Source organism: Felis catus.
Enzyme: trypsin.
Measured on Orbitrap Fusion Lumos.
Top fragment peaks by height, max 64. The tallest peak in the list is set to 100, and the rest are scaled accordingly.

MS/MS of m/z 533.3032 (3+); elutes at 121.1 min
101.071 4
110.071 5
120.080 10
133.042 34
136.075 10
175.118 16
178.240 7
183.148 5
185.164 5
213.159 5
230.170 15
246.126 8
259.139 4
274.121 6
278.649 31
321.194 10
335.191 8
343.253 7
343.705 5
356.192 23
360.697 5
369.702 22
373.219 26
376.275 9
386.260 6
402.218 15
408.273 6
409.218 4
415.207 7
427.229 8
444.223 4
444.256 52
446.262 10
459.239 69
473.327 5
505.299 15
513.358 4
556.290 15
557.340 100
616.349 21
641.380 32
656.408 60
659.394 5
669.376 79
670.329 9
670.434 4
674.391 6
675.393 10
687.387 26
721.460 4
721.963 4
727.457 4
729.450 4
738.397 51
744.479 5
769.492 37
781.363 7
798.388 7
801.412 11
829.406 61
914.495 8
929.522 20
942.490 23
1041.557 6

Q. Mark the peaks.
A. 175.118 = y1, 373.219 = y3, 444.256 = y4, 557.340 = y5, 656.408 = y6, 769.492 = y7, 929.522 = y8, 402.218 = b2, 459.239 = b3, 556.290 = b4, 669.376 = b5, 829.406 = b6, 942.490 = b7, 1041.557 = b8, 259.139 = y2-NH3, 356.192 = y3-NH3, 427.229 = y4-NH3, 641.380 = a5, 801.412 = a6, 914.495 = a7, 185.164 = int LV-CO, 213.159 = int LV, 246.126 = int IC(cam)-CO, 274.121 = int IC(cam), 133.042 = C(cam) immonium, 230.170 = tag ion

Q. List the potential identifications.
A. (tmt)-GDGPIC(cam)LVLAPTR
Conf.: secure
Other candidates: none in contention

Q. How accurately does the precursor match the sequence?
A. The error is +1.1 ppm, given a calculated m/z of 533.3026.

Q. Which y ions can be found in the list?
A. y1, y3, y4, y5, y6, y7 and y8.